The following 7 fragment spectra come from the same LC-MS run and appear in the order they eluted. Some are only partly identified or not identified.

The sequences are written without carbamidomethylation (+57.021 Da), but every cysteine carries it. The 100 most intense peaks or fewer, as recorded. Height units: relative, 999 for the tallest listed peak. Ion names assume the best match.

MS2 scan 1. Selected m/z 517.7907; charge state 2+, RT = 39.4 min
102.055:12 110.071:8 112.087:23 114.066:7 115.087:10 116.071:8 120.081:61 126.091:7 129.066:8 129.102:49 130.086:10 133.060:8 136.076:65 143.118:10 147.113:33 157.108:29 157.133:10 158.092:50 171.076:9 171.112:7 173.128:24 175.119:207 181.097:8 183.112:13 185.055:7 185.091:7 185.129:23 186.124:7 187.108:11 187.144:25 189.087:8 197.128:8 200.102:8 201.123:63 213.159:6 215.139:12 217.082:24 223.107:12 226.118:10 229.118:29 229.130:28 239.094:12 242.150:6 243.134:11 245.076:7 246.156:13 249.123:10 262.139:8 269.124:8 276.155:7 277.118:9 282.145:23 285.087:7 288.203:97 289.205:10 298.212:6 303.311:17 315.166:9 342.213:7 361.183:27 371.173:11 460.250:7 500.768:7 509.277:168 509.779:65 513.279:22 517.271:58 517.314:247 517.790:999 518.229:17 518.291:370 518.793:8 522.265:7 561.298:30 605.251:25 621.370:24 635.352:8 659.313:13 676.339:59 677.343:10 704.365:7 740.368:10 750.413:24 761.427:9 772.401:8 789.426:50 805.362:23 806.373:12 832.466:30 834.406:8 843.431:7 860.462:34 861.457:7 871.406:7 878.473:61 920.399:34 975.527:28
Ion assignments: [(175.119, "y1 +R"), (246.156, "y2 +A"), (621.370, "y5 +VYL"), (878.473, "y7 +Q(deam)Q"), (513.279, "b4"), (676.339, "b5 +Y"), (789.426, "b6 +L"), (860.462, "b7 +A"), (157.108, "y1-H2O"), (158.092, "y1-NH3"), (229.130, "y2-NH3"), (342.213, "y3-NH3"), (269.124, "b2-NH3"), (659.313, "b5-NH3"), (772.401, "b6-NH3"), (843.431, "b7-NH3"), (761.427, "a6"), (832.466, "a7"), (509.277, "precursor-NH3++"), (517.790, "precursor++"), (157.133, "LA-CO internal"), (185.129, "LA internal"), (112.087, "immonium R-NH3"), (136.076, "immonium Y"), (509.779, "precursor-NH3++ M+1"), (518.291, "precursor++ M+1"), (518.793, "precursor++ M+2"), (677.343, "b5 M+1")]
Assignment: RQ(deam)QVYLAR, 50% or RQQ(deam)VYLAR, 50%
Same sequence; the site is what is uncertain.

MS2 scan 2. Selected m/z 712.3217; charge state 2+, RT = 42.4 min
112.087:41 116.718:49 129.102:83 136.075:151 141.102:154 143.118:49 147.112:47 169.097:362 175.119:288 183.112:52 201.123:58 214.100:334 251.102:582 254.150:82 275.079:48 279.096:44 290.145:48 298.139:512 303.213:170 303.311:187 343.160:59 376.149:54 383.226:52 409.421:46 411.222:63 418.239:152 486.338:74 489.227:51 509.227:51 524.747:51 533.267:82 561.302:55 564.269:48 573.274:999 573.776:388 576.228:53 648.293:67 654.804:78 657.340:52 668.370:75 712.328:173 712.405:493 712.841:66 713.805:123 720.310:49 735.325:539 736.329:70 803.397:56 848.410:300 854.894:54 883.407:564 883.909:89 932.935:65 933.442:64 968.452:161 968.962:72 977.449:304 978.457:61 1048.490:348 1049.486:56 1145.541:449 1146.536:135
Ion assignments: no assignments
Assignment: none found

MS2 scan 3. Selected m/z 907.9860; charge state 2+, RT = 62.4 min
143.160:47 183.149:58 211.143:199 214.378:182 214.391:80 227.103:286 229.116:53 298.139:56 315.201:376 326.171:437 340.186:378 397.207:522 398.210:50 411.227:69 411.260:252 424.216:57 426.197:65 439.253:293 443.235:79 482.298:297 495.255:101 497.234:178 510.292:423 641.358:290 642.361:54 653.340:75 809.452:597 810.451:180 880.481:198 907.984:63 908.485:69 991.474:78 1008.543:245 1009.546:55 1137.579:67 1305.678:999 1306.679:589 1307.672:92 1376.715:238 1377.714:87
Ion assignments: [(315.201, "y3 +PAK"), (641.358, "y7"), (809.452, "y9 +PA"), (880.481, "y10 +A"), (1008.543, "y12 +GA"), (1137.579, "y13 +E"), (1305.678, "y15 +PA"), (653.340, "y15++"), (1376.715, "y16 +A"), (211.143, "b2 +LP"), (340.186, "b3 +E"), (439.253, "b4 +V"), (510.292, "b5 +A"), (183.149, "a2"), (411.260, "a4"), (482.298, "a5"), (907.984, "precursor++"), (227.103, "PE internal"), (229.116, "EV internal"), (298.139, "PAE internal"), (326.171, "PEV internal"), (397.207, "PEVA internal"), (424.216, "PAP(ox)AA internal"), (426.197, "PAEGA internal"), (495.255, "PAP(ox)AAA internal"), (497.234, "PAEGAA internal"), (398.210, "PEVA internal M+1"), (642.361, "y7 M+1"), (810.451, "y9 M+1"), (908.485, "precursor++ M+1"), (1009.546, "y12 M+1"), (1306.679, "y15 M+1"), (1307.672, "y15 M+2"), (1377.714, "y16 M+1")]
Assignment: LPEVAPAEGAAPAP(ox)AAAPAK, 70%

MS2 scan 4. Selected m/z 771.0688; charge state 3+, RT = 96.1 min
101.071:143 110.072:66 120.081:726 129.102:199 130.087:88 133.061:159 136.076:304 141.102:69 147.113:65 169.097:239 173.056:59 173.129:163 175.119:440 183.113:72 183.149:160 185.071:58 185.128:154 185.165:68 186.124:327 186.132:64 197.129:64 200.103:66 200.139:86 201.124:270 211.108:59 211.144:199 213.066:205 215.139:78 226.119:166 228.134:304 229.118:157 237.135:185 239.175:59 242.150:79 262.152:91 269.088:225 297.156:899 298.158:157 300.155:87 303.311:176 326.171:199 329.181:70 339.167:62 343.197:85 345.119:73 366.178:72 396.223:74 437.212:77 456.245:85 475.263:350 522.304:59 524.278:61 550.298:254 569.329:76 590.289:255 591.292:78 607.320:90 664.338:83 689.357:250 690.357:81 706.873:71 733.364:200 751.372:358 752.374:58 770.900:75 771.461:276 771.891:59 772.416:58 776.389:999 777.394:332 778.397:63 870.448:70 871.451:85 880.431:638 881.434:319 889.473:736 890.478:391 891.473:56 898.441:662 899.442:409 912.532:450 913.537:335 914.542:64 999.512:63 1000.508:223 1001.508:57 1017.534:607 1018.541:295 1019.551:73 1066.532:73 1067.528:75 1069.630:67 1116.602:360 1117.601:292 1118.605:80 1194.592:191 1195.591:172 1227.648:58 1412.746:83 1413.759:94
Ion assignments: [(175.119, "y1 +R"), (262.152, "y2 +S"), (475.263, "y4 +NV"), (590.289, "y5 +D"), (689.357, "y6 +V"), (776.389, "y7 +S"), (889.473, "y8 +L"), (1017.534, "y9 +Q"), (1116.602, "y10 +V"), (1412.746, "y13 +PAQ"), (706.873, "y13++"), (237.135, "b2 +HV"), (366.178, "b3 +E"), (437.212, "b4 +A"), (550.298, "b5 +L"), (607.320, "b6 +G"), (664.338, "b7 +G"), (751.372, "b8 +S"), (898.441, "b9 +F"), (1066.532, "b11 +PA"), (1194.592, "b12 +Q"), (999.512, "y9-H2O"), (1000.508, "y9-NH3"), (733.364, "b8-H2O"), (880.431, "b9-H2O"), (522.304, "a5"), (870.448, "a9"), (141.102, "PA-CO internal"), (169.097, "PA internal"), (173.129, "LS-CO internal"), (183.113, "LS-H2O internal"), (185.128, "AL internal"), (200.103, "AQ internal"), (200.139, "QV-CO internal"), (201.124, "LS internal"), (211.108, "VE-H2O internal"), (228.134, "QV internal"), (229.118, "VE internal"), (242.150, "QL internal"), (297.156, "PAQ internal"), (300.155, "VEA internal"), (329.181, "QLS internal"), (396.223, "PAQV internal"), (101.071, "immonium Q"), (110.072, "immonium H"), (120.081, "immonium F"), (298.158, "PAQ internal M+1"), (591.292, "y5 M+1"), (690.357, "y6 M+1"), (752.374, "b8 M+1"), (777.394, "y7 M+1"), (778.397, "y7 M+2"), (871.451, "a9 M+1"), (881.434, "b9-H2O M+1"), (890.478, "y8 M+1"), (899.442, "b9 M+1"), (1001.508, "y9-NH3 M+1"), (1018.541, "y9 M+1"), (1019.551, "y9 M+2"), (1067.528, "b11 M+1"), (1117.601, "y10 M+1"), (1118.605, "y10 M+2"), (1195.591, "b12 M+1"), (1413.759, "y13 M+1")]
Assignment: HVEALGGSFPAQVQLSVDNVSR selected as M+1, 99%
Explained intensity: 75%
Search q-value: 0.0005
Order not shown by the fragments: H1-V2, P10-A11, N19-V20

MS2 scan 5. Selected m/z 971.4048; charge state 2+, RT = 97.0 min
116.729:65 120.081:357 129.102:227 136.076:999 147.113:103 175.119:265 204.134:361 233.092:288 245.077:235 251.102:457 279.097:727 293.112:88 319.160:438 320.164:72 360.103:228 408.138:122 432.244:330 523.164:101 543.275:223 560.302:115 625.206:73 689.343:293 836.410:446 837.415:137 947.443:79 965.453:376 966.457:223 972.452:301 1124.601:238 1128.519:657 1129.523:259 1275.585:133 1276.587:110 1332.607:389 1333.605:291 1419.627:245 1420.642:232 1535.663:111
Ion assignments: [(147.113, "y1 +K"), (204.134, "y2 +G"), (319.160, "y3 +D"), (432.244, "y4 +L"), (560.302, "y5 +Q"), (689.343, "y6 +E"), (836.410, "y7 +F"), (965.453, "y8 +E"), (1128.519, "y9 +Y"), (1275.585, "y10 +F"), (1332.607, "y11 +G"), (1419.627, "y12 +S"), (279.097, "b2 +YN(deam)"), (408.138, "b3 +E"), (523.164, "b4 +D"), (129.102, "y1-H2O"), (543.275, "y5-NH3"), (947.443, "y8-H2O"), (251.102, "a2"), (245.077, "N(deam)E internal"), (293.112, "YE internal"), (360.103, "N(deam)ED internal"), (120.081, "immonium F"), (136.076, "immonium Y"), (320.164, "y3 M+1"), (837.415, "y7 M+1"), (966.457, "y8 M+1"), (1129.523, "y9 M+1"), (1276.587, "y10 M+1"), (1333.605, "y11 M+1"), (1420.642, "y12 M+1")]
Assignment: YN(deam)EDSGFYEFEQLDGK, 98%
Explained intensity: 87%
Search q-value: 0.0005
Order not shown by the fragments: Y1-N2

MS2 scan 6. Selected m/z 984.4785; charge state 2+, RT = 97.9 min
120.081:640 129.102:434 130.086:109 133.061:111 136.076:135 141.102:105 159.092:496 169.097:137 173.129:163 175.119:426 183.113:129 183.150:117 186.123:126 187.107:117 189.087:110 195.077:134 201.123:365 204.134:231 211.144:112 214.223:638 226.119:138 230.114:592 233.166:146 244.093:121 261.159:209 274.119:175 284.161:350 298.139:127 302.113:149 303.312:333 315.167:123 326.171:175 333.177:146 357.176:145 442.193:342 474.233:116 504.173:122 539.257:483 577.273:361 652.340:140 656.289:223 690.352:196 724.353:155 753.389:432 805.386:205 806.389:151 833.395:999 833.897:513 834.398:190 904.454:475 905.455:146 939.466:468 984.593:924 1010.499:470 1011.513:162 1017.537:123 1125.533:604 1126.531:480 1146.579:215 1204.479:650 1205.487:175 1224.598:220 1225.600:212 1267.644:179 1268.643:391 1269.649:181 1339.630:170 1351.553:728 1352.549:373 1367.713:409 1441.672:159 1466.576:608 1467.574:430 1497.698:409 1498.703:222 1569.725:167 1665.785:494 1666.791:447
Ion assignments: [(175.119, "y1 +R"), (539.257, "y5"), (652.340, "y6 +L"), (753.389, "y7 +T"), (939.466, "y8 +W"), (1010.499, "y9 +A"), (1125.533, "y10 +D"), (1224.598, "y11 +V"), (1339.630, "y12 +D"), (1497.698, "y14 +GT"), (1665.785, "y16 +PA"), (833.395, "y16++"), (189.087, "b2 +ST"), (284.161, "b3-H2O"), (226.119, "PAG internal"), (230.114, "AGT internal"), (315.167, "LGGS internal"), (442.193, "PAGTD internal"), (136.076, "immonium Y"), (159.092, "immonium W"), (833.897, "y16++ M+1"), (834.398, "y16++ M+2"), (1126.531, "y10 M+1"), (1225.600, "y11 M+1"), (1498.703, "y14 M+1"), (1666.791, "y16 M+1")]
Assignment: STLPAGTDVDAWTLGGSYR selected as M+1, 99%
Explained intensity: 42%
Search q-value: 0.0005
Order not shown by the fragments: S1-T2, P4-A5, G6-T7, G15-Y18

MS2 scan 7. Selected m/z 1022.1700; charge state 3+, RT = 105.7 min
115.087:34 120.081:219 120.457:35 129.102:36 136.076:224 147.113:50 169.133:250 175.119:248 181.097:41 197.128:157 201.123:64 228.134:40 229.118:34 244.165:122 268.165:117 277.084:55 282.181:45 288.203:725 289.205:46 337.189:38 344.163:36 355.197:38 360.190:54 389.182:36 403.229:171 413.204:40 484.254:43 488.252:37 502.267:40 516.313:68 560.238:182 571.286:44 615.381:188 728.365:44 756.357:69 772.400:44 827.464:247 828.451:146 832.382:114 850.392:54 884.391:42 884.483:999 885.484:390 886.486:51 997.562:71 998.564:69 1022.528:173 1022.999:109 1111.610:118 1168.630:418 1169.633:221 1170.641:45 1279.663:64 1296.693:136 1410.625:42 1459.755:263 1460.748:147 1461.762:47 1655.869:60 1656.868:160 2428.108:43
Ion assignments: [(175.119, "y1 +R"), (288.203, "y2 +I"), (403.229, "y3 +D"), (516.313, "y4 +I"), (615.381, "y5 +V"), (827.464, "y7 +PD"), (884.483, "y8 +G"), (997.562, "y9 +I"), (1111.610, "y10 +N"), (1168.630, "y11 +G"), (1296.693, "y12 +Q"), (1459.755, "y13 +Y"), (1655.869, "y15 +PV"), (828.451, "y15++"), (850.392, "b9"), (1279.663, "y12-NH3"), (268.165, "b3-H2O"), (355.197, "b4-H2O"), (502.267, "b5-H2O"), (832.382, "b9-H2O"), (169.133, "PV-CO internal"), (197.128, "PV internal"), (201.123, "LS internal"), (228.134, "NI internal"), (229.118, "VE internal"), (277.084, "EM(ox) internal"), (344.163, "M(ox)PV internal"), (360.190, "PVY internal"), (413.204, "PSVE internal"), (488.252, "PVYQ internal"), (560.238, "PSVEM(ox) internal"), (120.081, "immonium F"), (136.076, "immonium Y"), (289.205, "y2 M+1"), (885.484, "y8 M+1"), (886.486, "y8 M+2"), (998.564, "y9 M+1"), (1169.633, "y11 M+1"), (1170.641, "y11 M+2"), (1460.748, "y13 M+1"), (1461.762, "y13 M+2")]
Assignment: ATLSFSN(deam)GAPSVEM(ox)PVYQGNIGPDVIDIR, 90%
Explained intensity: 84%
Order not shown by the fragments: A1-A9, P10-M14, P15-V16, P23-D24

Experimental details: Enzymatic digestion was performed using trypsin. Instrument for these spectra: Q Exactive HF.